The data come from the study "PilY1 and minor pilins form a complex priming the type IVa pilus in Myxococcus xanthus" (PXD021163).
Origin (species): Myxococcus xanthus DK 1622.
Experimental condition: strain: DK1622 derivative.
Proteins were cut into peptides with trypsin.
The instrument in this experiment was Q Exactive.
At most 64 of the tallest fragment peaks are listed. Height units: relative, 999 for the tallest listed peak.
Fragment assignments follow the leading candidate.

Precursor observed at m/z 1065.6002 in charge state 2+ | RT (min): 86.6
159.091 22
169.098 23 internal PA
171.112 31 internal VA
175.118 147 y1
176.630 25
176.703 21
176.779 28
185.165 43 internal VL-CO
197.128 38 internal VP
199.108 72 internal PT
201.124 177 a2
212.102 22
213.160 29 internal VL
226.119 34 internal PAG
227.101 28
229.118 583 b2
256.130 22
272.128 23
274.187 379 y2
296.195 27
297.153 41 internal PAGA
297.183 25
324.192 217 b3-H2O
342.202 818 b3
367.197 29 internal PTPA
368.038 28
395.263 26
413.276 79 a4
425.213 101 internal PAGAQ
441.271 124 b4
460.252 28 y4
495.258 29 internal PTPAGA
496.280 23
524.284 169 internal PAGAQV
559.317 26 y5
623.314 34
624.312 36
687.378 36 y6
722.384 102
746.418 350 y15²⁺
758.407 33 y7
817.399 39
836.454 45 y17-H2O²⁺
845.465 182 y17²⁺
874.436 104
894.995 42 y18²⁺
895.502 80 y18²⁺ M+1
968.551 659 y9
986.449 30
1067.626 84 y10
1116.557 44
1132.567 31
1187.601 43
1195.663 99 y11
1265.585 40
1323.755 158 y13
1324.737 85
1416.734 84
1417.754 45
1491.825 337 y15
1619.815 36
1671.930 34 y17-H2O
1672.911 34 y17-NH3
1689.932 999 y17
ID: EVLVPTPAGAQVPLAQVADVR - confident
Formula: C95H160N26O29
Calculated monoisotopic mass: 2129.1845 Da
Mass error: +0.7 ppm
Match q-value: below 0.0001
From protein: Cation efflux system protein CusA (MXAN_0988, Q1DDM4)
Protein positions: 790-810
Stretches of unproven order: E1-V2, P5-T6, P7-A8, G9-A10, P13-L14, A18-D19